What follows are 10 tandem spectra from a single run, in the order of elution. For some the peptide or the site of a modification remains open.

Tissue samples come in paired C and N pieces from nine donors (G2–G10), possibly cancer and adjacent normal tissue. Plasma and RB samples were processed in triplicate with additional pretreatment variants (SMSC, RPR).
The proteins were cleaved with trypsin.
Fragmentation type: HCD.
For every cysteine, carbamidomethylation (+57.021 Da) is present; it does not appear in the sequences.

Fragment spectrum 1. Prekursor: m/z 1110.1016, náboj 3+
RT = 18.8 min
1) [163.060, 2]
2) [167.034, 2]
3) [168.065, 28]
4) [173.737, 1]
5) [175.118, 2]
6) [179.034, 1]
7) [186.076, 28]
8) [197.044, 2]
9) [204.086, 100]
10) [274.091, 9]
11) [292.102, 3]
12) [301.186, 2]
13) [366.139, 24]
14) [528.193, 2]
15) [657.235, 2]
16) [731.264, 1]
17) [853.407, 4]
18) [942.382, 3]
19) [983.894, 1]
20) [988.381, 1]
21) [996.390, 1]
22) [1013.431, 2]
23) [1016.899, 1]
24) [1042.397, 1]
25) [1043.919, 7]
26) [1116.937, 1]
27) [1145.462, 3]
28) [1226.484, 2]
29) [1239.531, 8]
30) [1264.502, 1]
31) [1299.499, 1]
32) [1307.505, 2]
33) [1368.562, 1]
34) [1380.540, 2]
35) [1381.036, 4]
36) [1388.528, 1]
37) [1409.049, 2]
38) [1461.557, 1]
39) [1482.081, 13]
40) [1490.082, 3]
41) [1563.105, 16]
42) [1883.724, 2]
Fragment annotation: HexNAc at 204.086, HexNAc-2H2O at 168.065, HexNAc-H2O at 186.076, HexHexNAc at 366.139, y10 at 1239.531, Y1²⁺ at 1043.919, y7 at 853.407, Y0²⁺ at 942.382, Y2²⁺ at 1145.462, Y4²⁺ at 1307.505, y8 at 1013.431, Hex2HexNAc at 528.193, Y3²⁺ at 1226.484, y1 at 175.118, Y1+Fuc²⁺ at 1116.937, Y5²⁺ at 1388.528, y11 at 1368.562
Rank 1: GPNCSEPECPGNCHLR carrying about 1445 Da of N-glycan of unsettled composition
ID confidence: 90%

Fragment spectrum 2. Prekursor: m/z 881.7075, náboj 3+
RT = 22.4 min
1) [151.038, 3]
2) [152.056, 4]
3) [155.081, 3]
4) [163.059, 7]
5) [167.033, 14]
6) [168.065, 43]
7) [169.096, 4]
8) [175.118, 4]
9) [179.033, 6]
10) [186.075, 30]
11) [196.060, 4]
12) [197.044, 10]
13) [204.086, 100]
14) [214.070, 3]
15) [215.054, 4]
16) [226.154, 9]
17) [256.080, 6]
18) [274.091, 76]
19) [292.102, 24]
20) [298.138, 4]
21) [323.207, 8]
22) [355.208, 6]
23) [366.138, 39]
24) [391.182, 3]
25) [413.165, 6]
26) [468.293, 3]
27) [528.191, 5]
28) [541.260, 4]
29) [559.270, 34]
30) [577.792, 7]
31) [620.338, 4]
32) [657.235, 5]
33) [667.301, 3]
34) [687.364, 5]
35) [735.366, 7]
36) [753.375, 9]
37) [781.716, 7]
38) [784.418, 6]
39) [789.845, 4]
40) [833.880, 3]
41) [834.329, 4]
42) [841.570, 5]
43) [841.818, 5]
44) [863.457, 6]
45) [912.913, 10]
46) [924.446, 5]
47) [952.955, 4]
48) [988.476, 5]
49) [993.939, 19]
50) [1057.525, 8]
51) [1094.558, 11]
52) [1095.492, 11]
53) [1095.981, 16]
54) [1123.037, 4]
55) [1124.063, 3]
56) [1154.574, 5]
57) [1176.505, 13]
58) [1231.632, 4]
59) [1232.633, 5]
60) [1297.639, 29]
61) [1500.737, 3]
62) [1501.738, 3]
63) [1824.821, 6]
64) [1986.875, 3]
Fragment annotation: HexNAc at 204.086, NeuAc-H2O at 274.091, HexNAc-2H2O at 168.065, HexHexNAc at 366.138, HexNAc-H2O at 186.075, Y1 at 1297.639, NeuAc at 292.102, Y5²⁺ at 993.939, Y0 at 1094.558, Y4²⁺ at 912.913, Y4 at 1824.821, y3 at 355.208, HexHexNAcNeuAc at 657.235, Hex2HexNAc at 528.191, Y5 at 1986.875, Y2 iso1 at 1501.738, y4 at 468.293, Y2 at 1500.737
Rank 1: N[Glycan:HexNAc3Hex4NeuAc1]YSYVIHAK
ID confidence: 90%

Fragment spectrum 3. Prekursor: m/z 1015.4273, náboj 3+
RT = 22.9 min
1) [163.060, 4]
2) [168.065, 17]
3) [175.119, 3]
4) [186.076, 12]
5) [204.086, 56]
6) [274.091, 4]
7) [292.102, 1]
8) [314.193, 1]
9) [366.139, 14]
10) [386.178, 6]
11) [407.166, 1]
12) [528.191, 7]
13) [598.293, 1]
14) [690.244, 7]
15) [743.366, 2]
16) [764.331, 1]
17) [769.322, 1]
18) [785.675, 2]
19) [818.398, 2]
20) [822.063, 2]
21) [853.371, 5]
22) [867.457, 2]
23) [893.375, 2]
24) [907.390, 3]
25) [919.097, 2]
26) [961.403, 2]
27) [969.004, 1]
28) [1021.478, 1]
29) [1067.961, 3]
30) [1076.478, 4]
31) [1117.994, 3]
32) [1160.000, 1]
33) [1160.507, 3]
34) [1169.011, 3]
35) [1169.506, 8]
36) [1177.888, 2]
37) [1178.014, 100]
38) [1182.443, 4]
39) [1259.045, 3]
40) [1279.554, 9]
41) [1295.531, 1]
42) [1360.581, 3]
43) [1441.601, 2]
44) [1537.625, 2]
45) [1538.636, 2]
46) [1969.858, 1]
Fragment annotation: Y1²⁺ at 1178.014, HexNAc at 204.086, HexNAc-2H2O at 168.065, HexHexNAc at 366.139, HexNAc-H2O at 186.076, Y2²⁺ at 1279.554, Hex2HexNAc at 528.191, b3 at 386.178, b15²⁺ at 853.371, Y0²⁺ at 1076.478, b10 at 1182.443, Y3³⁺ at 907.390, y1 at 175.119, Y3²⁺ at 1360.581, b8 at 893.375, Y4³⁺ at 961.403, Y4²⁺ at 1441.601, Y1³⁺ at 785.675, b13 iso1 at 1538.636, b13 at 1537.625, b13²⁺ at 769.322, b11 at 1295.531, b7 at 764.331, y6-NH3 at 598.293
Rank 1: RNDAGSYECEIQNPASANR with an N-glycan of about 892 Da, composition not settled
ID confidence: 90%

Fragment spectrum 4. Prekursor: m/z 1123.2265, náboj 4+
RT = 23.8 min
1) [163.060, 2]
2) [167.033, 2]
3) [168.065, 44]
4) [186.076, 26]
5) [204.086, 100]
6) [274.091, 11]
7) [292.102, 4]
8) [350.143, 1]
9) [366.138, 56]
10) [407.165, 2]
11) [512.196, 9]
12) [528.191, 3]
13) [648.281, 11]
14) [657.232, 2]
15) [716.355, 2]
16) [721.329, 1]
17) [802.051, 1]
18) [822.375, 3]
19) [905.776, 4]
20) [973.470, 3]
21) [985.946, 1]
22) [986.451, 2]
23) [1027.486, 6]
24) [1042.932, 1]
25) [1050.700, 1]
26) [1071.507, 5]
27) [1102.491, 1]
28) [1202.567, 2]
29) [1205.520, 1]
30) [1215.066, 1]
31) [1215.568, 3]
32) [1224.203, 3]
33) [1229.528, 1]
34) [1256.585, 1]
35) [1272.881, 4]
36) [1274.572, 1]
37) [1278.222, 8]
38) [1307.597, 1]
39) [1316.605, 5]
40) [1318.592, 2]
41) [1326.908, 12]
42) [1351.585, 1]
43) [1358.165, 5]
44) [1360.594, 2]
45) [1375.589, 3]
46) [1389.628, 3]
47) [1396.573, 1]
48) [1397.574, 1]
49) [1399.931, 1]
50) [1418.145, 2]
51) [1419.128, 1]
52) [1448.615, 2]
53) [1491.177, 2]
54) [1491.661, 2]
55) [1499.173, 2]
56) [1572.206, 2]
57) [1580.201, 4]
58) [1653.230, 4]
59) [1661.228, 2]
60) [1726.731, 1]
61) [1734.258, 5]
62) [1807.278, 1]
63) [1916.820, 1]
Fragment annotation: -
Rank 1: unidentified

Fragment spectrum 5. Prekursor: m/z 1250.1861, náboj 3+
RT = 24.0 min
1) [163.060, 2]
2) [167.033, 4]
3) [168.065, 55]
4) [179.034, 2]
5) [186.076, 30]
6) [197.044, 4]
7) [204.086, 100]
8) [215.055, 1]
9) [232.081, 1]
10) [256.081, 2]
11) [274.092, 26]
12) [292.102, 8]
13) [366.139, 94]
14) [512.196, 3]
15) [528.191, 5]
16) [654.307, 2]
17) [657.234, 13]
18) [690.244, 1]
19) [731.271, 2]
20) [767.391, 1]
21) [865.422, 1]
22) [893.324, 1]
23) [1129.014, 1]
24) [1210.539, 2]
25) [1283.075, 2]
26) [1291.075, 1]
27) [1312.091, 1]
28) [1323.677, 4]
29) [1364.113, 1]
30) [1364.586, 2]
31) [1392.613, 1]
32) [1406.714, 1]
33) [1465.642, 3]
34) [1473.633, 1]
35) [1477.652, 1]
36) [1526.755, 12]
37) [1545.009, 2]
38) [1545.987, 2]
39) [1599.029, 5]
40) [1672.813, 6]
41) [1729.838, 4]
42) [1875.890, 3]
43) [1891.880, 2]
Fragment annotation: HexNAc at 204.086, HexHexNAc at 366.139, HexNAc-2H2O at 168.065, HexNAc-H2O at 186.076, NeuAc-H2O at 274.092, HexHexNAcNeuAc at 657.234, Y1 at 1526.755, NeuAc at 292.102, Y1+Fuc at 1672.813, Hex2HexNAc at 528.191, Y2 at 1729.838, Y0 at 1323.677, HexHexNAcFuc at 512.196, Y2+Fuc at 1875.890, y5 at 654.307, Y3 at 1891.880, y6 at 767.391, Y2²⁺ at 865.422
Rank 1: IVN[Glycan:HexNAc5Hex6Fuc1NeuAc1]ETLYENTK
ID confidence: 90%

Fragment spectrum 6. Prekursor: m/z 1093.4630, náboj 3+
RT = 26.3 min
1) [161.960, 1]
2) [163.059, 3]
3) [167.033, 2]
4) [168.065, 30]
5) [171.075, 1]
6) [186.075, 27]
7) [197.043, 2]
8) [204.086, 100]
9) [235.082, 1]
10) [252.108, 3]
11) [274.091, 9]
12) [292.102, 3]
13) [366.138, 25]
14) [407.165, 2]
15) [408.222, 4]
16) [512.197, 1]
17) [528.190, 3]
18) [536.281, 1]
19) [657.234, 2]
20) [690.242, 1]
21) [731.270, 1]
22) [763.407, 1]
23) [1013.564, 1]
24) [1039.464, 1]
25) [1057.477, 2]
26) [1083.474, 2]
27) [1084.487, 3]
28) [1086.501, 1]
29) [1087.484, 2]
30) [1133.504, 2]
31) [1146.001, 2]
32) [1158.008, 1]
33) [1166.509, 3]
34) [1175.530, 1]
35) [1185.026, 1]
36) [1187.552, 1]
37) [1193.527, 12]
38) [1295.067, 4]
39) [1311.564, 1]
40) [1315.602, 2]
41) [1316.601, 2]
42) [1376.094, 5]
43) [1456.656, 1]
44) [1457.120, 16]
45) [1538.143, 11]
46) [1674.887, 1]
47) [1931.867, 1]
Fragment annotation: HexNAc at 204.086, HexNAc-2H2O at 168.065, HexNAc-H2O at 186.075, HexHexNAc at 366.138, Y4²⁺ at 1457.120, Y1²⁺ at 1193.527, Y5²⁺ at 1538.143, Y3²⁺ at 1376.094, Y2²⁺ at 1295.067, y4 at 408.222, Hex2HexNAc at 528.190, b2 at 252.108, y11 iso1 at 1316.601, y11 at 1315.602, y16 at 1931.867, b2-NH3 at 235.082, y7 at 763.407, y10 at 1187.552, y5 at 536.281, y9 at 1086.501
Rank 1: NHTCNLQQTCYNLQGGFK carrying about 1095 Da of N-glycan of unsettled composition
ID confidence: 90%

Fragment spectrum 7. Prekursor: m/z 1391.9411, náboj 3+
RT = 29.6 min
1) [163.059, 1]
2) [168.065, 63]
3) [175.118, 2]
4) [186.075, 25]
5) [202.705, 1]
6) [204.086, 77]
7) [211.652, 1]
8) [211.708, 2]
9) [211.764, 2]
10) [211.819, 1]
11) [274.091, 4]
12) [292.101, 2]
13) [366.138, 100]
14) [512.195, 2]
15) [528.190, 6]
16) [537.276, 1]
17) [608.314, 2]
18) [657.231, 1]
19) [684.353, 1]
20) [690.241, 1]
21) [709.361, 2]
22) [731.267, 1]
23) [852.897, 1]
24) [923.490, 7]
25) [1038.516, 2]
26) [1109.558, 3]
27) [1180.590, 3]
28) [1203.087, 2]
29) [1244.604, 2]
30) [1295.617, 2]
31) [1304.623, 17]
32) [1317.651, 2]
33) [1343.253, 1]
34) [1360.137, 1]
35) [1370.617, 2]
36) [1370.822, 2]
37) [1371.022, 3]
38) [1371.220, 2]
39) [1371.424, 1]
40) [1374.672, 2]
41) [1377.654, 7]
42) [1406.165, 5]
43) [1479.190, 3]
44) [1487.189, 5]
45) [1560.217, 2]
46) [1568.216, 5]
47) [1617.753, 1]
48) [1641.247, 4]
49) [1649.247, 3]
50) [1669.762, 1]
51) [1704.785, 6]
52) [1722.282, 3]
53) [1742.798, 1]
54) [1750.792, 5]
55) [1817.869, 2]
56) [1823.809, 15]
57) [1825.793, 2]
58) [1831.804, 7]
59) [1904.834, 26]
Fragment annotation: HexHexNAc at 366.138, HexNAc at 204.086, HexNAc-2H2O at 168.065, HexNAc-H2O at 186.075, Y1²⁺ at 1304.623, Y1+Fuc²⁺ at 1377.654, y8 at 923.490, y16 at 1704.785, Hex2HexNAc at 528.190, Y4²⁺ at 1568.216, Y2²⁺ at 1406.165, Y3²⁺ at 1487.189, y11 at 1180.590, Y2+Fuc²⁺ at 1479.190, Y5²⁺ at 1649.247, y10 at 1109.558, y9 at 1038.516, HexHexNAcFuc at 512.195, y6 at 709.361, y13 at 1374.672, Y0²⁺ at 1203.087, y5 at 608.314, y1 at 175.118, y17 at 1817.869, y12 at 1317.651, y4 at 537.276, b7-NH3 at 684.353, y15 at 1617.753, y16²⁺ at 852.897
Rank 1: GNTTTLISENGHAADTLTATNFR carrying about 1769 Da of N-glycan of unsettled composition
ID confidence: 90%

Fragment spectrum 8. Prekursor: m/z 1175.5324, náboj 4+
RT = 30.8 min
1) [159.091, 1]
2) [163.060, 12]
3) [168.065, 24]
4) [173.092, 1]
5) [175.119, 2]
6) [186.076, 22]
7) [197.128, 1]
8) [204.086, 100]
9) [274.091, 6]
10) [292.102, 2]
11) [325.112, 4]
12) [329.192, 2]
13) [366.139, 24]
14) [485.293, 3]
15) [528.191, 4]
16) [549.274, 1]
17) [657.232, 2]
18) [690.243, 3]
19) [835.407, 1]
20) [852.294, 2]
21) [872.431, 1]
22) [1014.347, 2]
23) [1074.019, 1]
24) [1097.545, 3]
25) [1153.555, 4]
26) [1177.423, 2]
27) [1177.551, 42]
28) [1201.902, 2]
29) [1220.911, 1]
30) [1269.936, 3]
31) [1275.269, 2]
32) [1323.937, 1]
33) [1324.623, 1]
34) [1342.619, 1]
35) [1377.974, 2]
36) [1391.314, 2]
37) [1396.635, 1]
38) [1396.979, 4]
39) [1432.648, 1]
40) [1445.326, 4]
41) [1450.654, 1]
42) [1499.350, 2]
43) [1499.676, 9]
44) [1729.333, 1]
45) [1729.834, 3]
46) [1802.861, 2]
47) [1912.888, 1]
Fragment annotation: -
Rank 1: no peptide assigned

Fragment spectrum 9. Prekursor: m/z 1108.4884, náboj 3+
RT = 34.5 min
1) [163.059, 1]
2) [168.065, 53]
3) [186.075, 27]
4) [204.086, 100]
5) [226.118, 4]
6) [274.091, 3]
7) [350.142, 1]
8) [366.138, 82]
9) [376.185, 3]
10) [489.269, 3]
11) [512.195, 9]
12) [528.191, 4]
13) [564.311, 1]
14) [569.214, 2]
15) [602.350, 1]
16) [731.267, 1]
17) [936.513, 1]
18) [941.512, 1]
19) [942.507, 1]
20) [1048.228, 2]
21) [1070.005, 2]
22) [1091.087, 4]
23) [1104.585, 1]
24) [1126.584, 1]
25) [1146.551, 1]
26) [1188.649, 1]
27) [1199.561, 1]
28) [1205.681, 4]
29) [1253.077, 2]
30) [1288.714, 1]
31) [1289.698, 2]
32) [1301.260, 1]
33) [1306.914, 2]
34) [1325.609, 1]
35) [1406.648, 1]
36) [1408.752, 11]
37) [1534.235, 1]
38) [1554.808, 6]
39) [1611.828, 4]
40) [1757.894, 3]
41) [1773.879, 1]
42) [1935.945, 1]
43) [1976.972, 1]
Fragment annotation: HexNAc at 204.086, HexHexNAc at 366.138, HexNAc-2H2O at 168.065, HexNAc-H2O at 186.075, Y1 at 1408.752, HexHexNAcFuc at 512.195, Y1+Fuc at 1554.808, Y0 at 1205.681, Hex2HexNAc at 528.191, Y2 at 1611.828, b3 at 376.185, b4 at 489.269, Y2+Fuc at 1757.894, b5 at 602.350, Y4 at 1935.945, b8-NH3 at 941.512, Y3 at 1773.879
Rank 1: LDFIILNETK with an N-glycan of about 2118 Da, composition not settled
ID confidence: 90%

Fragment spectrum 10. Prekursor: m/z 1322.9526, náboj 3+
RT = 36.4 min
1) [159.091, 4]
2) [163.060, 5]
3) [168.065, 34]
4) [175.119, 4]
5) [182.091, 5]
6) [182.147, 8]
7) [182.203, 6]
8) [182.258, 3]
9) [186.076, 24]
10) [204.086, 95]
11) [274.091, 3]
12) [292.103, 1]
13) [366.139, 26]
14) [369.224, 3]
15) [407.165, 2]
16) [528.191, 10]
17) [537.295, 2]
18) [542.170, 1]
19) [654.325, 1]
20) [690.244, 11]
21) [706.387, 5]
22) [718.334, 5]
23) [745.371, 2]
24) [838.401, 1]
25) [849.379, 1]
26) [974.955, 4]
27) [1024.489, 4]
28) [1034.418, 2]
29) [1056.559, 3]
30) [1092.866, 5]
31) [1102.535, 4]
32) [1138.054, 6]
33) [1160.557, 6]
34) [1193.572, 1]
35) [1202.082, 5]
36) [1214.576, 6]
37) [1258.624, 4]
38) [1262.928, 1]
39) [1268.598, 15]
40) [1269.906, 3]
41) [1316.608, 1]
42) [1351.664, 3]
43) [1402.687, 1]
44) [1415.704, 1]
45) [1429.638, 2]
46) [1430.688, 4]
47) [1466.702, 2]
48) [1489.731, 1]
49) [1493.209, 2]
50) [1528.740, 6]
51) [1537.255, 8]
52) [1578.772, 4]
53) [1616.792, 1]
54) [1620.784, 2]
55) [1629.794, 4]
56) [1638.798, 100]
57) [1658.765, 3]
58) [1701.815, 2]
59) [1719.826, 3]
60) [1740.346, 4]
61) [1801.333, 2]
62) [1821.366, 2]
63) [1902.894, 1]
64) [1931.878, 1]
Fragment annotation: Y1²⁺ at 1638.798, HexNAc at 204.086, HexNAc-2H2O at 168.065, HexHexNAc at 366.139, HexNAc-H2O at 186.076, Y4³⁺ at 1268.598, Hex2HexNAc at 528.191, Y0²⁺ at 1537.255, Y3³⁺ at 1214.576, Y2³⁺ at 1160.557, y21²⁺ at 1138.054, Y1³⁺ at 1092.866, y6 at 706.387, y22²⁺ at 1202.082, y20²⁺ at 1102.535, y1 at 175.119, Imm-W at 159.091, Y2²⁺ at 1740.346, y23²⁺ at 1258.624, y17²⁺ at 974.955, y18²⁺ at 1024.489, y26²⁺ at 1430.688, y9-NH3 at 1056.559, y24²⁺ at 1351.664, y15-NH3 at 1658.765, y13²⁺ at 745.371, y9²⁺ at 537.295, Y3²⁺ at 1821.366, y13 at 1489.731, y15²⁺ at 838.401, y17-NH3 at 1931.878, y22-NH3²⁺ at 1193.572, b6-NH3 at 654.325
Rank 1: VN[Glycan:HexNAc2Hex3]GTWLQAGVVSWGEGCAQPNRPGIYTR selected as M+1
ID confidence: 90%